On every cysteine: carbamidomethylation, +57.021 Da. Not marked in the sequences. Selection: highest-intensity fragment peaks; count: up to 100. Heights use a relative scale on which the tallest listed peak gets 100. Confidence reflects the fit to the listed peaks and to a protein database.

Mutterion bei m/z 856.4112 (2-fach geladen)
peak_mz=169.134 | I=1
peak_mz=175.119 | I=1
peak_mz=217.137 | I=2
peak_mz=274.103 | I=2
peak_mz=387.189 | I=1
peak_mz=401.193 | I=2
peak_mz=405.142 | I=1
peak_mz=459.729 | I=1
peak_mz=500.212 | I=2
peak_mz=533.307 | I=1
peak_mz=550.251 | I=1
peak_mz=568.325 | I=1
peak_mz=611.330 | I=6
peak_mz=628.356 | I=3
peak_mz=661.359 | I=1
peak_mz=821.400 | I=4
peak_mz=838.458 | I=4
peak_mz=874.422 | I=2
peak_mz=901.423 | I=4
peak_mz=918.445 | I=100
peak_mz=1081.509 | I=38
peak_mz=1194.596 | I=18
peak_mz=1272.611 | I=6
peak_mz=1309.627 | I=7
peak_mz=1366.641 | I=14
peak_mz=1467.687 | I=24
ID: LMTGDLYPCQGTVTR
Est. probability: 0.99
Chemical formula: C72H118N20O24S2 | Mass error: +0.5 ppm | Intensity explained: 89% | Bond coverage: 10 of 14 | From protein: ABC transporter domain-containing protein (PPAR00522_LOCUS490, A0A7S0UP19) | Position in protein: 418-432 | Stretches of unproven order: L1-M2, G11-T14
Fragment ions:
mz,ion
175.119,y(1)
217.137,a(2)
274.103,internal-TGD
387.189,internal-TGDL
405.142,internal-MTGD
459.729,y(8) 2+
500.212,b(5)-H2O
533.307,y(5)
661.359,y(6)
821.400,y(7)
901.423,y(8)-NH3
918.445,y(8)
1081.509,y(9)
1194.596,y(10)
1309.627,y(11)
1366.641,y(12)
1467.687,y(13)

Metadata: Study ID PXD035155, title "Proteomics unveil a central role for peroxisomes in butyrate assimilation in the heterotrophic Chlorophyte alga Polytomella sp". Material from Polytomella sp. SAG 198.80 was analysed. Proteins were proteolysed with trypsin. Instrument for these spectra: Q Exactive HF.